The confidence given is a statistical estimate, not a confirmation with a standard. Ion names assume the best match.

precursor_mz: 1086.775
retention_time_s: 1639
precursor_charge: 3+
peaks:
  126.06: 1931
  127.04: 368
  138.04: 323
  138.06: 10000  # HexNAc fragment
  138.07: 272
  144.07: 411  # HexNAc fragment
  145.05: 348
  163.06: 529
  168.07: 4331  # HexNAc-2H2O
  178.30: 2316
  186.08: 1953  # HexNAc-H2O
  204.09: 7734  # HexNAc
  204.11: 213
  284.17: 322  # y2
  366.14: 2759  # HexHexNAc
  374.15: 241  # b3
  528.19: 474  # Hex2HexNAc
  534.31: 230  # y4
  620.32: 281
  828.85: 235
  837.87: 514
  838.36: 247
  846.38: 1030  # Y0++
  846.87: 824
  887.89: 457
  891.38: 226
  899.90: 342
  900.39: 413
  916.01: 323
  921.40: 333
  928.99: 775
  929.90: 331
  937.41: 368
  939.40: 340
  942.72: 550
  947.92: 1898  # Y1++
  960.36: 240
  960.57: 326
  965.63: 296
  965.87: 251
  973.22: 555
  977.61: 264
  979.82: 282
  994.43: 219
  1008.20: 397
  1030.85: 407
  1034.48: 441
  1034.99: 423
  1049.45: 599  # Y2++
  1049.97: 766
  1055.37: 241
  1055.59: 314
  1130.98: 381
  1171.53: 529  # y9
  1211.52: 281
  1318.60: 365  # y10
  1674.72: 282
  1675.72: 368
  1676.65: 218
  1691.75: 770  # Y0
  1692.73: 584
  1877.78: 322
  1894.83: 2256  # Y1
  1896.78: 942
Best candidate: C[Carbamidomethyl]VNFSFC[Carbamidomethyl]QDLHHK plus an N-glycan near 1566 Da; its composition is open, taking the precursor as the M+1 isotope peak
Confidence in the match: 90%
Measured neutral mass: 3257.303 Da

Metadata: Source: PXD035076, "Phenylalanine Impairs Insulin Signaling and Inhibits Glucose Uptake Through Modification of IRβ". Taxon: Homo sapiens. Sample details: strain: HepG2; material: cells; genotype: ectopic expression of FLAG-tagged insulin receptor; extract: anti-FLAG immunoprecipitation of insulin receptor, on-bead trypsin digest. The digest was prepared with trypsin. MS instrument: Orbitrap Fusion Lumos | fragmentation: HCD.